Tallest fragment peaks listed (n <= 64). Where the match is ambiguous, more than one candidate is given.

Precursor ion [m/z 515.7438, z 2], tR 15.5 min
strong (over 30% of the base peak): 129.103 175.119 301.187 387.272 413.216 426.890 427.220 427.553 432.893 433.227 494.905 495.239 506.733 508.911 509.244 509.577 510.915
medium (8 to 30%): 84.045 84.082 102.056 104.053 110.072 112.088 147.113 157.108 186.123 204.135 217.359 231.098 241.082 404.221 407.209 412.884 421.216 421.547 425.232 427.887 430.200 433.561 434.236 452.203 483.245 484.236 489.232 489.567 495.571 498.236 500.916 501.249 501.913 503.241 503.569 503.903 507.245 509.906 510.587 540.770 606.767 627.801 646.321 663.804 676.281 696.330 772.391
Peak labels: 147.113 y1 +K, 204.135 y2 +G, 301.187 y3 +P, 772.391 y7, 129.103 y1-H2O, 186.123 y2-H2O, 241.082 b2-H2O, 102.056 a1, 231.098 a2, 506.733 parent-H2O++, 84.045 immonium E-H2O, 84.082 immonium K-NH3
Likeliest peptide: EEDNNKPGK
Match confidence: 90%
Mods: none
Elemental formula: C41H67N13O18
Calculated monoisotopic mass: 1029.4727 Da
Precursor error: +0.3 ppm
Intensity explained: 18%
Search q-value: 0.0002
Measured neutral mass: 1029.473 Da
Order not fixed by the main ion series: D3-K6

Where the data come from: Sample organism: Mus musculus. Experimental condition: strain: NRAS-mutated mouse melanoma cells; material: cultured melanoma cells; medium: HAM F-12 with 10% fetal bovine serum; extract: anti-ARAF immunoprecipitation, on-bead tryptic digest. Cleaved with trypsin. Instrument = Q Exactive HF-X; fragmentation = HCD.